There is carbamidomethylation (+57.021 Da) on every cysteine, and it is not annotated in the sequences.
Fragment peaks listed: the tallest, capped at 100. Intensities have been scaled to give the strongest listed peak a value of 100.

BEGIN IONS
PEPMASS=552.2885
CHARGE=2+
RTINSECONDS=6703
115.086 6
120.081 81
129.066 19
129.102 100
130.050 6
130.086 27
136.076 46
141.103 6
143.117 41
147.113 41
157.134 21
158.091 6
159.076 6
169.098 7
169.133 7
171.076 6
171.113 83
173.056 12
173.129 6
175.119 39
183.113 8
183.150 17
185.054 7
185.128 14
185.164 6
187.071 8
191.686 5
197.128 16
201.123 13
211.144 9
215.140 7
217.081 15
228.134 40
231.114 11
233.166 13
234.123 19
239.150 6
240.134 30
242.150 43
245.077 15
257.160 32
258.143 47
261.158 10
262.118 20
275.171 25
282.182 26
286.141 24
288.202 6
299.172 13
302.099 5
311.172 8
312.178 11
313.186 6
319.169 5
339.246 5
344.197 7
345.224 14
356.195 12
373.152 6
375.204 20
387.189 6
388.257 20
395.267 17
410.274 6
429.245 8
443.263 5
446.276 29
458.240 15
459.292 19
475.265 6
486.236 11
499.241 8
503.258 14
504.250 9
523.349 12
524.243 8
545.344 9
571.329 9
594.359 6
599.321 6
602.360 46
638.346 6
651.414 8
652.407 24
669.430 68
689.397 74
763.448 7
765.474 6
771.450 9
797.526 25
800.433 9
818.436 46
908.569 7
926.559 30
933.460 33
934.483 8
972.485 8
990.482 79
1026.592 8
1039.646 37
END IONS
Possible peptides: {"LGDESGVTGLR": 0.99}
Mods: none | Elemental formula: C45H78N14O18 | Error: +0.5 ppm | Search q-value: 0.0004 | Protein match: Thioredoxin reductase (trxB, Q1LQK6) | Residues: 211-221 | Measured neutral mass: 1102.562 Da | Peptide ends: one end was not made by the enzyme | Residues the ladder does not order: none
Labelled peaks: 143.117 [a2]; 158.091 [y1-NH3]; 171.113 [b2]; 175.119 [y1]; 258.143 [a3]; 286.141 [b3]; 288.202 [y2]; 302.099 [internal GDE]; 345.224 [y3]; 429.245 [y4-NH3]; 446.276 [y4]; 545.344 [y5]; 602.360 [y6]; 689.397 [y7]; 800.433 [y8-H2O]; 818.436 [y8]; 933.460 [y9]; 972.485 [y10-H2O]; 990.482 [y10]

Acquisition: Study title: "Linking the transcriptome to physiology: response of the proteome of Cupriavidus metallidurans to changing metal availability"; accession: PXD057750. The sample analysed here came from Cupriavidus metallidurans CH34. Proteins were cut into peptides with trypsin. How were the spectra acquired? On Orbitrap Exploris 480, using HCD.